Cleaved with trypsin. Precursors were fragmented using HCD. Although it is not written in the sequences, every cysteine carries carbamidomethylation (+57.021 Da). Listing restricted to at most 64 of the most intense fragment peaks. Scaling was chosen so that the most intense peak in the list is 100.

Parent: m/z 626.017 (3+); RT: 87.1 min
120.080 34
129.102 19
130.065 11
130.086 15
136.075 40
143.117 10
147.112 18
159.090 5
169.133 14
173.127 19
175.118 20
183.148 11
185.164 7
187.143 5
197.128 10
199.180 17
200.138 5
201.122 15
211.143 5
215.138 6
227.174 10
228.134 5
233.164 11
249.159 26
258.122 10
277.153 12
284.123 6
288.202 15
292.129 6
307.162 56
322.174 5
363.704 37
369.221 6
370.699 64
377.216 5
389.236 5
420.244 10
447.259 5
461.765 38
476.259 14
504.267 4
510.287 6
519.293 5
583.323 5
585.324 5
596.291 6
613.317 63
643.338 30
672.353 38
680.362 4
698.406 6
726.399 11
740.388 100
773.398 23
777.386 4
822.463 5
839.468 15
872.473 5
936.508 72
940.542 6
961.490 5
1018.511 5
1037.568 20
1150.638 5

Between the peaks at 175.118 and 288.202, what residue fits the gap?
The two peaks differ by 113.084; this matches leucine or isoleucine (L/I), residue mass 113.084.

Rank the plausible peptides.
1. [+43.0058]-RLYHILTPVPPEELR (very strong, 99%)

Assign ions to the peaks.
y1 +R 175.118 | y2 +L 288.202 | y5 +PEE 643.338 | y5^2 322.174 | y6 +P 740.388 | y6^2 370.699 | y8 +PV 936.508 | y10 +LT 1150.638 | b3 +[+43.0058]-RLY 476.259 | b4 +H 613.317 | b4^2 307.162 | b5 +I 726.399 | b5^2 363.704 | b6^2 +L 420.244 | b8^2 +TP 519.293 | b4-NH3 596.291 | b6-NH3 822.463 | b7-H2O^2 461.765 | b8-H2O^2 510.287 | a4 585.324 | a5 698.406 | int PV-CO 169.133 | int LT-CO 187.143 | int PV 197.128 | int IL-CO 199.180 | int LT 215.138 | int IL 227.174 | int LY-CO 249.159 | int LY 277.153 | imm(Y) 136.075

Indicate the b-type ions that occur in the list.
b3, b4, b5, b6 and b8.

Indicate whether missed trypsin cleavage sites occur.
Missed cleavages: 1; C-terminal to R1.